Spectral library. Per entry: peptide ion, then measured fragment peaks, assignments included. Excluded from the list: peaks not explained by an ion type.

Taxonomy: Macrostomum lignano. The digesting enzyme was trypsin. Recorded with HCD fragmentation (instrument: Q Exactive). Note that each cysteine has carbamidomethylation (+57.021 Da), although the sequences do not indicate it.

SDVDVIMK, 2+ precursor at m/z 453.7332
- 104.053 (10) imm M;
- 129.102 (100) y_1-18;
- 130.086 (27) y_1-17;
- 147.113 (35) y_1;
- 175.072 (40) a_2;
- 185.056 (3) b_2-18;
- 203.066 (27) b_2;
- 260.143 (5) y_2-18;
- 278.153 (51) y_2;
- 284.123 (4) b_3-18;
- 314.171 (27) internal-VDV;
- 328.186 (15) internal-DVI;
- 330.128 (10) internal-DVD;
- 391.238 (19) y_3;
- 401.213 (6) y_7-18^2;
- 417.161 (4) b_4;
- 427.252 (6) internal-VDVI;
- 429.197 (6) internal-DVDV;
- 490.305 (9) y_4;
- 498.221 (4) b_5-18;
- 605.332 (15) y_5;
- 704.401 (7) y_6
Estimated confidence: 99%